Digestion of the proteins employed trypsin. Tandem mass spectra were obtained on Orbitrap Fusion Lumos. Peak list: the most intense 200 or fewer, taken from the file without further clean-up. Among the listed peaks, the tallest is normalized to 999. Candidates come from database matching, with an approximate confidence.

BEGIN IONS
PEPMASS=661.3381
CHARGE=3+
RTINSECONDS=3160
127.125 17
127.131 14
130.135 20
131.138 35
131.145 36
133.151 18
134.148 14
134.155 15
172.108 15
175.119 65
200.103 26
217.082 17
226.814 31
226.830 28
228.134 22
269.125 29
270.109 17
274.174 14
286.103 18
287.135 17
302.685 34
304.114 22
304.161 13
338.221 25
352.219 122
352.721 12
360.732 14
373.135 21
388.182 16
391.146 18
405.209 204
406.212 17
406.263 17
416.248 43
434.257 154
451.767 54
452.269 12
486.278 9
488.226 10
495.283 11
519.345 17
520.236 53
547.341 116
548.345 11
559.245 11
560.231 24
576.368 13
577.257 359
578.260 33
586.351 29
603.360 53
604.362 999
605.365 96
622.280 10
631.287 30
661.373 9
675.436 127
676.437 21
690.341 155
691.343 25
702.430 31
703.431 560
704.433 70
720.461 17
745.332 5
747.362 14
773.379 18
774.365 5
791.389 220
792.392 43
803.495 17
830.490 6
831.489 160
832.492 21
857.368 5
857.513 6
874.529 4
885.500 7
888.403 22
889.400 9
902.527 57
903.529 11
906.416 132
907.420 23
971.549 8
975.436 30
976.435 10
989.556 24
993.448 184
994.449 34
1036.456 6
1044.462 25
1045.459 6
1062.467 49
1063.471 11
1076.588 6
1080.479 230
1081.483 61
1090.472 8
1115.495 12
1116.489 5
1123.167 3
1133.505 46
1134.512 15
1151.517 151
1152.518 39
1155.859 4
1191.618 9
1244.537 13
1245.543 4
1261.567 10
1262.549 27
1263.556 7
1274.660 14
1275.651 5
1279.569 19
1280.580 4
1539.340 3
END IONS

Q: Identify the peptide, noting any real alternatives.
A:
* [+304.2071]-ELGVQASSDTIGDTER | almost certain, 99%

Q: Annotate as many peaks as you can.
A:
- b3, 604.362
- b4, 703.431
- y5, 577.257
- y10, 1080.479
- y7, 791.389
- y3, 405.209
- y9, 993.448
- b5, 831.489
- y6, 690.341
- b1, 434.257
- y11, 1151.517
- y8, 906.416
- a4, 675.436
- b2, 547.341
- b3 M+1, 605.365
- b4 M+1, 704.433
- y1, 175.119
- y10 M+1, 1081.483
- b6, 902.527
- y4, 520.236
- y10-H2O, 1062.467
- y11-H2O, 1133.505
- y7 M+1, 792.392
- y11 M+1, 1152.518
- tag reporter, 131.145
- tag reporter, 131.138
- y9 M+1, 994.449
- y5 M+1, 578.260
- y12-H2O²⁺, 631.287
- y9-H2O, 975.436
- b3-H2O, 586.351
- y12-NH3, 1262.549
- int(QA), 200.103
- y6 M+1, 691.343
- y5-NH3, 560.231
- b7, 989.556
- y8 M+1, 907.420
- int(SDT), 304.114
- int(VQ), 228.134
- y8-H2O, 888.403
- b5 M+1, 832.492
- a4 M+1, 676.437
- tag reporter, 130.135
- y12, 1279.569
- y7-H2O, 773.379
- int(SSDT), 391.146
- tag reporter, 133.151
- int(SDT-H2O), 286.103
- a1, 406.263
- y2-NH3, 287.135
- a5, 803.495
- a2, 519.345
- tag reporter, 127.125
- int(DT), 217.082
- y3 M+1, 406.212
- y3-NH3, 388.182
- int(QA-CO), 172.108
- y11-H2O M+1, 1134.512
- tag reporter, 134.155
- tag reporter, 134.148
- tag reporter, 127.131
- b10-H2O, 1274.660
- y2, 304.161
- a3, 576.368
- y10-H2O M+1, 1063.471
- b2 M+1, 548.345
- y5-H2O, 559.245
- b6 M+1, 903.529
- y9-H2O²⁺, 488.226
- y9-H2O M+1, 976.435
- y12-H2O, 1261.567
- y8-H2O M+1, 889.400
- b9, 1191.618
- b7-H2O, 971.549
- b6-NH3, 885.500
- y12-NH3 M+1, 1263.556
- b8, 1076.588
- y7-NH3, 774.365
- y12 M+1, 1280.580
- a6, 874.529

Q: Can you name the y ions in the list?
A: y1, y2, y3, y4, y5, y6, y7, y8, y9, y10, y11 and y12.

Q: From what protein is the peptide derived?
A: Flagellin (B9G79_15385, A0A1Z3NBM8), residues 94 to 109; number of other genes with the same peptide: 1.

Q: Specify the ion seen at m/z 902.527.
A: It is b6 at m/z 902.527: the first 6 residues (ELGVQA), charge 1+.

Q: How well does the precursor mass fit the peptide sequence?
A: By calculation the m/z is 661.3381, which means an error of 0.0 ppm.